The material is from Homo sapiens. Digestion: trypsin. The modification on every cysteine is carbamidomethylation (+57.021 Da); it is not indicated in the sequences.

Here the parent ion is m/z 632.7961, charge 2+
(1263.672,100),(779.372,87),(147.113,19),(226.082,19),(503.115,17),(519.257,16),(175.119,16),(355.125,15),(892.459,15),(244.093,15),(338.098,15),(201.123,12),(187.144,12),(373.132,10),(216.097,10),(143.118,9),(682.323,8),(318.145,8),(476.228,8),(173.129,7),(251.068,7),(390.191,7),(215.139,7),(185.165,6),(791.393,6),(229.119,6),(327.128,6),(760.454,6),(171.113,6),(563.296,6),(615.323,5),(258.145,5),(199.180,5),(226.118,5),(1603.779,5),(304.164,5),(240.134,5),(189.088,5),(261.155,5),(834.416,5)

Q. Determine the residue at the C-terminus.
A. Lysine (K).

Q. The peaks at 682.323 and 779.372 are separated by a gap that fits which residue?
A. Peak-to-peak difference 97.049; matches proline (P), residue mass 97.053.

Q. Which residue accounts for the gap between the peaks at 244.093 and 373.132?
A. The separation is 129.039, consistent with glutamate (E) at residue mass 129.043.

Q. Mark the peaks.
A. y(1) +K 147.113, y(4) +GWE 519.257, y(5) +Y 682.323, y(6) +P 779.372, y(6) 2+ 390.191, y(7) +L 892.459, b(2) +EN 244.093, b(3) +E 373.132, y(2)-H2O 258.145, b(2)-H2O 226.082, b(3)-H2O 355.125, a(2) 216.097, internal PYG 318.145

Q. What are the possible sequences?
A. {"ENELPYGWEK": "firm"}